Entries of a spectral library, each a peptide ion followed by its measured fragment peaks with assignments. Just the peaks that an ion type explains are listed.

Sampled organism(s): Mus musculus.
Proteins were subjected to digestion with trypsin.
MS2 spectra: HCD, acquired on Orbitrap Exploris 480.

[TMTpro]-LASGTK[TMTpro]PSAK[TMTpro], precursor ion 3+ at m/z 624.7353
305.217 48 intact tag
390.308 15 a1
418.302 41 b1
451.324 65 y1
489.341 23 b2
522.361 12 y2
548.378 85 a3
569.880 15 y5++
576.373 13 b3
583.879 28 b6++
692.433 11 y8++
706.448 100 y4
734.444 10 b5
Posterior probability: 99%

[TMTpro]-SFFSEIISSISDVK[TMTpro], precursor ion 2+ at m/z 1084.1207
120.082 26 imm(F)
305.217 42 intact tag
392.251 27 b1
451.324 100 y1
539.319 27 b2
550.393 51 y2
658.395 16 a3
665.423 14 y3
686.389 19 b3
752.456 40 y4
874.473 16 a5
902.467 52 b5
952.573 18 y6
987.557 12 a6
1015.551 55 b6
1039.605 24 y7
1040.610 26 y7 13C
1075.609 18 precursor-NH3++
1128.634 21 b7
1152.692 13 y8
Posterior probability: 99%

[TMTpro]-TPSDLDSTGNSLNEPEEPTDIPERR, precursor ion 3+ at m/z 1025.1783
175.120 68 y1
227.104 12 int. EP
279.164 10 y4++
300.122 7 int. PSD
313.212 9 y2-H2O
314.137 9 int. PTD
331.223 22 y2
335.706 83 y5++
356.147 12 int. EPE
406.265 66 b1
492.271 33 y8++
496.292 8 int. IPER
528.234 15 int. PSDLD
540.294 30 y4-NH3
547.787 7 y9-H2O++
557.320 30 y4
653.376 20 y5-NH3
669.277 18 int. PEEPTD
669.841 32 y11++
670.404 100 y5
705.380 43 b4
818.466 13 b5
933.493 41 b6
966.512 24 y8-NH3
983.536 20 y8
1020.526 10 b7
1062.513 8 y19-NH3++
1063.009 13 y19-NH3++ 13C
1071.016 27 y19++
1121.576 7 b8
1185.069 16 y21++
1185.575 44 y21++ 13C
1321.652 22 y11-NH3
1338.675 14 y11
1339.676 15 y11 13C
1735.849 9 b14
1736.849 11 b14 13C
Posterior probability: 99%